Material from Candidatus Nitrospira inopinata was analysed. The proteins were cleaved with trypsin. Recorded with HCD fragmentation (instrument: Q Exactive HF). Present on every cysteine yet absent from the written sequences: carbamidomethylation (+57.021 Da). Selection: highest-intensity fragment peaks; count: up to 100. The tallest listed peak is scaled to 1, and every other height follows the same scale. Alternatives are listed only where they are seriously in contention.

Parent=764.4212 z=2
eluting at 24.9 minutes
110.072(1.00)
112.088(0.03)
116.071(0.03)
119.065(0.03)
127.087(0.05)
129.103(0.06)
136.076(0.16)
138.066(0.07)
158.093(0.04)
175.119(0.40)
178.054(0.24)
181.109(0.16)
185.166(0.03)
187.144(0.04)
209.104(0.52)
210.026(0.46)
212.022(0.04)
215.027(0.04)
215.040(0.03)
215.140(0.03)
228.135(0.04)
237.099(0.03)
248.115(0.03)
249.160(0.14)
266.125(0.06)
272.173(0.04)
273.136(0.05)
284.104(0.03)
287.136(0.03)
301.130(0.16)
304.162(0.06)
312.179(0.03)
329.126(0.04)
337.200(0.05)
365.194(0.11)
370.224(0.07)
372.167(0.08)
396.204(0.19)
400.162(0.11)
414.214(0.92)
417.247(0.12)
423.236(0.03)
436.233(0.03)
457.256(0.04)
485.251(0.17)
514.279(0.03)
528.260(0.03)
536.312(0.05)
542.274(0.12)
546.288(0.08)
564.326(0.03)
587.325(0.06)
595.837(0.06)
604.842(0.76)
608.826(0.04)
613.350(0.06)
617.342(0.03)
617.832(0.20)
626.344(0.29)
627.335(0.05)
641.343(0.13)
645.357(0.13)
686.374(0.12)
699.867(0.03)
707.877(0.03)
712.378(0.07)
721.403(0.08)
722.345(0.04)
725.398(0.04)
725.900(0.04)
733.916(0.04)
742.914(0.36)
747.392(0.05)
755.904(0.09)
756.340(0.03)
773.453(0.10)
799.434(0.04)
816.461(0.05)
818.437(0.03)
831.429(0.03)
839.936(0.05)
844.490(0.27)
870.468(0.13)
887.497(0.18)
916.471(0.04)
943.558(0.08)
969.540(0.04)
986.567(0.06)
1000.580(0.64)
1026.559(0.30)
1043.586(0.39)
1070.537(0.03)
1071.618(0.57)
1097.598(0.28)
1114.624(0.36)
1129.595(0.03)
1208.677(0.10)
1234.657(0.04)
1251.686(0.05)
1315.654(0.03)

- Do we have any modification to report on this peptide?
  Yes, namely carbamylation on K8.

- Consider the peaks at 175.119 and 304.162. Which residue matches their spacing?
  Observed 129.043, residue mass 129.043, matched to glutamate (E).

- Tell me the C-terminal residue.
  R, that is, arginine.

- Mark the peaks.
  - 175.12: y1 +R
- 304.16: y2 +E
- 417.25: y3 +I
- 546.29: y4 +E
- 645.36: y5 +V
- 816.46: y6 +K[+43.0058]
- 887.50: y7 +A
- 986.57: y8 +V
- 1043.59: y9 +G
- 1114.62: y10 +A
- 1251.69: y11 +H
- 626.34: y11^2
- 707.88: y12^2 +Y
- 414.21: b3 +LYH
- 485.25: b4 +A
- 542.27: b5 +G
- 641.34: b6 +V
- 712.38: b7 +A
- 158.09: y1-17
- 287.14: y2-17
- 799.43: y6-17
- 870.47: y7-17
- 969.54: y8-17
- 1026.56: y9-17
- 1097.60: y10-17
- 1234.66: y11-17
- 617.34: y11-18^2
- 617.83: y11-17^2
- 396.20: b3-18
- 249.16: a2
- 457.26: a4
- 514.28: a5
- 613.35: a6
- 755.90: parent-17^2
- 181.11: internal HA-28
- 209.10: internal HA
- 228.14: internal AGV
- 266.13: internal HAG
- 273.14: internal YH-28
- 301.13: internal YH
- 365.19: internal HAGV
- 372.17: internal YHA
- 110.07: imm(H)
- 112.09: imm(R-17)
- 136.08: imm(Y)

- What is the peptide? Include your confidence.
  LYHAGVAK[+43.0058]VEIER
Estimated confidence: fairly confident

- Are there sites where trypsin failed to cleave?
  None present.